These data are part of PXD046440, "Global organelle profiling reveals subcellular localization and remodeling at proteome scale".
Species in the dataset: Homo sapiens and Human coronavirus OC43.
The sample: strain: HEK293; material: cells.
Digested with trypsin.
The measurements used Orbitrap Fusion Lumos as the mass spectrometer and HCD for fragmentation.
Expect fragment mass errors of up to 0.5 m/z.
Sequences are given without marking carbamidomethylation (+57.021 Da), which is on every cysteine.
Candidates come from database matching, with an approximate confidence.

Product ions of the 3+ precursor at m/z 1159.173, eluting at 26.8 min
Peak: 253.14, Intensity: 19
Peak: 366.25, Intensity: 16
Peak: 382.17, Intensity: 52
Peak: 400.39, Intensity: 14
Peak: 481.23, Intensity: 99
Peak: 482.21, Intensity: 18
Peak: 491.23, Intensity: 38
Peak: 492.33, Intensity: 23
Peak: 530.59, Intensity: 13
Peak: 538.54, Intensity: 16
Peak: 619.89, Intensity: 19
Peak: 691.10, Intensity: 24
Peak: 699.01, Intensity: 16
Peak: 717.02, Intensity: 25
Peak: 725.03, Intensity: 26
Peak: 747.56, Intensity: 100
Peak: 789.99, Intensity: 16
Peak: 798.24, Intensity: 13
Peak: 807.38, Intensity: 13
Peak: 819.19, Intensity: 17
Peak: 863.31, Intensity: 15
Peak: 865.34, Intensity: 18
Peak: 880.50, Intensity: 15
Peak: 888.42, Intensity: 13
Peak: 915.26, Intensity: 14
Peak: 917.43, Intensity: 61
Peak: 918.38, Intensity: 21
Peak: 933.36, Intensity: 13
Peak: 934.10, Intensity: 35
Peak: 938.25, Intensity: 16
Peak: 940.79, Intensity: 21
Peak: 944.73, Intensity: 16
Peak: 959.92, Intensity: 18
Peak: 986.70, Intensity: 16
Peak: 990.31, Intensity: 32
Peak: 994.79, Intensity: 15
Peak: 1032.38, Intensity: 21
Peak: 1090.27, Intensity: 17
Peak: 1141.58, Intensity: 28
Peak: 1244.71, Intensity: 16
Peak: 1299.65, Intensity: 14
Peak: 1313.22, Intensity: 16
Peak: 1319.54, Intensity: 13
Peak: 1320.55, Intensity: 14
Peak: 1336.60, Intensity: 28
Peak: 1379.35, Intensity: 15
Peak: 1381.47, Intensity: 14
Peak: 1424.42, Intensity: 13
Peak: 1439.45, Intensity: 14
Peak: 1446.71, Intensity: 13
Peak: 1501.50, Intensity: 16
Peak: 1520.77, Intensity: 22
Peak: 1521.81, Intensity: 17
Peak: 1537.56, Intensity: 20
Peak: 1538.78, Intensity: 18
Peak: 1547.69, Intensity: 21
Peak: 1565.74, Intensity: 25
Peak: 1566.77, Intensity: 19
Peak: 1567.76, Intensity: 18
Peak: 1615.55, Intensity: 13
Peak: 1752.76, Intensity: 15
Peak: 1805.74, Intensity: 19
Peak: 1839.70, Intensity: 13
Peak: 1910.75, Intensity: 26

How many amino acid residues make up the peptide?
Peptide length = 33 residues.

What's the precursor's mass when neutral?
3474.497 Da = 3 × (m/z − 1.00728).

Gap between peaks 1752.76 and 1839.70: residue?
The residue matching the gap of 86.94 is serine (S), residue mass 87.03.

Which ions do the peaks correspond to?
b2 = 253.14; b3 = 382.17; b4 = 481.23; b4 M+1 = 482.21; y4 = 491.23; y6 = 747.56; b16^2+ = 819.19; y8 = 917.43; y8 M+1 = 918.38; b9 = 933.36; b10 = 990.31; y9 = 1032.38; b26-H2O^2+ = 1299.65; y12-NH3 = 1319.54; y12 = 1336.60; y14 = 1537.56; y30^2+ or b15-H2O = 1547.69; b15 = 1565.74; b15 M+1 = 1566.77; y16 = 1752.76; y17 = 1839.70; y18 = 1910.75

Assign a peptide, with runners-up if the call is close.
DHEVPLGNAGCQTSVASSQNSSCGDGIQQTQDK
Certainty: very strong
Next best: none in contention

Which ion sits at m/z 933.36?
The ion b9 gives the peak at m/z 933.36; it corresponds to the first 9 residues (DHEVPLGNA), charge 1+.

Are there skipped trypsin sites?
Zero missed sites.